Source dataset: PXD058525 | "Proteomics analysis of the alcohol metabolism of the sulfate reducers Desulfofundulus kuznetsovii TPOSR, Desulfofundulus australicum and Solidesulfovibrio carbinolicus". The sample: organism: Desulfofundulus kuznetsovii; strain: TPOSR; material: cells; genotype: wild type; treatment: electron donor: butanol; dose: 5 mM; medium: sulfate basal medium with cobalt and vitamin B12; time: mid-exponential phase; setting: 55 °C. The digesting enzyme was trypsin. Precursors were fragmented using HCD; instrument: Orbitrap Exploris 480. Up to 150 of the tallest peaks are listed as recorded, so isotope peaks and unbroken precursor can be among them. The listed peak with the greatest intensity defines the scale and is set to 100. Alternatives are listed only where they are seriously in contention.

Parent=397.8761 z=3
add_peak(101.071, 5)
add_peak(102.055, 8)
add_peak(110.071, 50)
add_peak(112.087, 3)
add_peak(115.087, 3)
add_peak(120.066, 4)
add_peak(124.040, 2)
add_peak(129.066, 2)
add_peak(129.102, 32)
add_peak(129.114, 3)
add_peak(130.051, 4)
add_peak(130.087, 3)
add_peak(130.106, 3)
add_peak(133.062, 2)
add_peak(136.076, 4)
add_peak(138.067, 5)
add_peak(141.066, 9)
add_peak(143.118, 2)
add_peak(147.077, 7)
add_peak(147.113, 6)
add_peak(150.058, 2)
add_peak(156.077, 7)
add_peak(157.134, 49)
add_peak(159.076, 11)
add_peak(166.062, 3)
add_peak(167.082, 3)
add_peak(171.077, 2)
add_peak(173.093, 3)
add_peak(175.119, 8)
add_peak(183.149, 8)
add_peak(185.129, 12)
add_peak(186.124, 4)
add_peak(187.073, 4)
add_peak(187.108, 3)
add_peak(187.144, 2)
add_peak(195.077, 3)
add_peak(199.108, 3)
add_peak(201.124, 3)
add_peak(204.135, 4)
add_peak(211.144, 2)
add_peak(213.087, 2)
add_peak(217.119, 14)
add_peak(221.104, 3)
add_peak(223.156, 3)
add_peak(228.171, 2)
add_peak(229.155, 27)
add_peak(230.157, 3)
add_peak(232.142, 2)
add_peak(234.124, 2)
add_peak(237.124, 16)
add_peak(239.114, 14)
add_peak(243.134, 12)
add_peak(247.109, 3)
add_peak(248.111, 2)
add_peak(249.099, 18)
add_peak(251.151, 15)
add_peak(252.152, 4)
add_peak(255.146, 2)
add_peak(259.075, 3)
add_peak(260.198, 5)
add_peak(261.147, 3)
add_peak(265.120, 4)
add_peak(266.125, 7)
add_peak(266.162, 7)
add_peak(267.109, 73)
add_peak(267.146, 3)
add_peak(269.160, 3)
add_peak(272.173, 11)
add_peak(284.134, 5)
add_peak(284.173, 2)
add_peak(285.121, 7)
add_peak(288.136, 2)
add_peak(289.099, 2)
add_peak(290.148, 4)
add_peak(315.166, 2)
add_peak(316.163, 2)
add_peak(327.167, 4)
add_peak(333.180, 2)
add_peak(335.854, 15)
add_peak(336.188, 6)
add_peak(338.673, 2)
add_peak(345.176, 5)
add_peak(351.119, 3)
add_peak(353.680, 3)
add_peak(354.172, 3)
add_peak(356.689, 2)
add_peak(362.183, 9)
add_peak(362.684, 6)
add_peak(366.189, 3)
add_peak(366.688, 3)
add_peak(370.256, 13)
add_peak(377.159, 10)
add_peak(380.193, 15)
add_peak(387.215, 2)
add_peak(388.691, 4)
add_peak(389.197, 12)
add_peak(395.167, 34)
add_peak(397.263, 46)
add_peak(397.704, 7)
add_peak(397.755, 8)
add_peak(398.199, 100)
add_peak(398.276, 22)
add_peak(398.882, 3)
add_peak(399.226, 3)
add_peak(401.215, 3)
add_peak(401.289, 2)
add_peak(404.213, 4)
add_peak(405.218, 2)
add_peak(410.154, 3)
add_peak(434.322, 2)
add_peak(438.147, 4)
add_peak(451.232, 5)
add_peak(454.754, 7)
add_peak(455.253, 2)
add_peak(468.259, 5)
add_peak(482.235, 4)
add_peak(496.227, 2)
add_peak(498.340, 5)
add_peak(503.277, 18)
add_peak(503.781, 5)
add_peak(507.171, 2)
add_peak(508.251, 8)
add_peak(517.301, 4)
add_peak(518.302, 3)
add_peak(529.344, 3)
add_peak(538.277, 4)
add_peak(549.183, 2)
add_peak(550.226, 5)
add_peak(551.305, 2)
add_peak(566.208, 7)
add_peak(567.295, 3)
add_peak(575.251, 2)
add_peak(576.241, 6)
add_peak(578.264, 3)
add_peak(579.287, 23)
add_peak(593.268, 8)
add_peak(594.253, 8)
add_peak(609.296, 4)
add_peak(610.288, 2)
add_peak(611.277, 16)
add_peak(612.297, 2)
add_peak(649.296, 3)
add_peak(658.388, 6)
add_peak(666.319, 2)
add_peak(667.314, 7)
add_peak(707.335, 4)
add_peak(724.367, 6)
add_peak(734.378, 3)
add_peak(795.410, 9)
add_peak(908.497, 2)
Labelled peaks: 175.12 = y1, 272.17 = y2, 401.22 = y3, 538.28 = y4, 667.31 = y5, 795.41 = y6, 908.50 = y7, 454.75 = y7^2, 503.28 = y8^2, 335.85 = y8^3, 187.07 = b2, 255.15 = y2-17, 649.30 = y5-18, 389.20 = y6-18^2, 159.08 = a2, 102.06 = imm. E, 110.07 = imm. H, 112.09 = imm. R-17, 129.11 = imm. R, 336.19 = y8^3 M+1, 455.25 = y7^2 M+1, 503.78 = y8^2 M+1
Best hit: GEPIKEHEPR, 0.98
Mods: none; Calculated monoisotopic mass: 1190.6044 Da; Precursor mass error: +1.7 ppm; Order not fixed by the main ion series: G1-E2